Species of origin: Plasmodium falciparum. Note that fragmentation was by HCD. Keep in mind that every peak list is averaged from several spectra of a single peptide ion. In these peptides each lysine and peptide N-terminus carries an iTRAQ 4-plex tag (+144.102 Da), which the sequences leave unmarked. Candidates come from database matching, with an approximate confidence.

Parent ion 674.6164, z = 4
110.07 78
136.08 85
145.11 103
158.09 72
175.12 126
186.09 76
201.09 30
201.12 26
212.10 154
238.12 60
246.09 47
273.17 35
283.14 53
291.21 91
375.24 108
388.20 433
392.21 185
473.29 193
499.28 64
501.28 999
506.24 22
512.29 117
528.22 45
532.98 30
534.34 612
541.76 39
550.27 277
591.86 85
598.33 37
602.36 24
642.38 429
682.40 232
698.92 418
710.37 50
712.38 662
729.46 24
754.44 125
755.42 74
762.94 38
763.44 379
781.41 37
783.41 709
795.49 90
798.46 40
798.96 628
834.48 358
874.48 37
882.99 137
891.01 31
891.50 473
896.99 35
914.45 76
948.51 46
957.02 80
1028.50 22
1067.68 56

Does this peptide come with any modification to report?
No, none to report.

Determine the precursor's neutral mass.
With 1.00728 as the proton mass, (m/z − 1.00728) × 4 = 2694.436 Da.

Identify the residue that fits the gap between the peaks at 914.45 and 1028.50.
The residue matching the gap of 114.05 is asparagine (N), residue mass 114.04.

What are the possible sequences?
QDLPNAMNAAEITDKLGLHSLR (prob. 99%)

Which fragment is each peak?
H immonium 110.07, tag ion 145.11, y1-NH3 158.09, y1 175.12, int. NA 186.09, int. AE 201.09, int. SL 201.12, int. PN 212.10, int. MN 246.09, b1 273.17, int. PNA 283.14, y3 375.24, b2 388.20, a3 473.29, b3 501.28, y4 512.29, int. PNAMN 528.22, y13³⁺ 532.98, y8²⁺ 534.34, y9²⁺ 591.86, b4 598.33, int. ITDK 602.36, y10²⁺ 642.38, y6 682.40, y11²⁺ 698.92, b5 712.38, y12-H2O²⁺ 754.44, a6 755.42, y12²⁺ 763.44, b6 783.41, y7 795.49, y13²⁺ 798.96, y14²⁺ 834.48, y15-NH3²⁺ 882.99, y15²⁺ 891.50, b7 914.45, y16-NH3²⁺ 948.51, y16²⁺ 957.02, b8 1028.50, y8 1067.68

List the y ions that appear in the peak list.
y1, y3, y4, y6, y7, y8, y9, y10, y11, y12, y13, y14, y15 and y16.

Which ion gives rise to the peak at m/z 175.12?
What appears at m/z 175.12 is y1, namely the last residue (R), charge 1+.

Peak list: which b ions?
b1, b2, b3, b4, b5, b6, b7 and b8.